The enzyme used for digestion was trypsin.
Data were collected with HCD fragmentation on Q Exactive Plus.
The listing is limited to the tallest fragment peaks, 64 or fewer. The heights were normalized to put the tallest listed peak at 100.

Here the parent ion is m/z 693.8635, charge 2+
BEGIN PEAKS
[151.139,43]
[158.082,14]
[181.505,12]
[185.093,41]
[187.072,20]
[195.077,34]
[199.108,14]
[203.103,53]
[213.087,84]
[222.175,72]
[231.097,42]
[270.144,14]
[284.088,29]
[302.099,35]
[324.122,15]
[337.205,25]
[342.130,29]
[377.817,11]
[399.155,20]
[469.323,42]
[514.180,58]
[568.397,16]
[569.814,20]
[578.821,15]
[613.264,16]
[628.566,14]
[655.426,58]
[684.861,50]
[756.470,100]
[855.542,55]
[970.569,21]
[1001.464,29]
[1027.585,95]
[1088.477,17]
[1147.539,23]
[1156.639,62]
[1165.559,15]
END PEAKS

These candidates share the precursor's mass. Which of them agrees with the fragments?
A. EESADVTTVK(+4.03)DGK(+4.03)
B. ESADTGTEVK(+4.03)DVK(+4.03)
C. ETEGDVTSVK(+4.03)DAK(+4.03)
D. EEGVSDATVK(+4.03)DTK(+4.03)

C

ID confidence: 0.99
Ions assigned:
| m/z | ion |
|---|---|
| 151.139 | y1 |
| 222.175 | y2 |
| 337.205 | y3 |
| 469.323 | y4 |
| 568.397 | y5 |
| 655.426 | y6 |
| 756.470 | y7 |
| 855.542 | y8 |
| 970.569 | y9 |
| 1027.585 | y10 |
| 1156.639 | y11 |
| 578.821 | y11++ |
| 231.097 | b2 |
| 1165.559 | b11 |
| 569.814 | y11-H2O++ |
| 213.087 | b2-H2O |
| 342.130 | b3-H2O |
| 399.155 | b4-H2O |
| 514.180 | b5-H2O |
| 1147.539 | b11-H2O |
| 203.103 | a2 |
| 684.861 | p-H2O++ |
| 187.072 | internal-EG |
| 284.088 | internal-EGD-H2O |
| 302.099 | internal-EGD |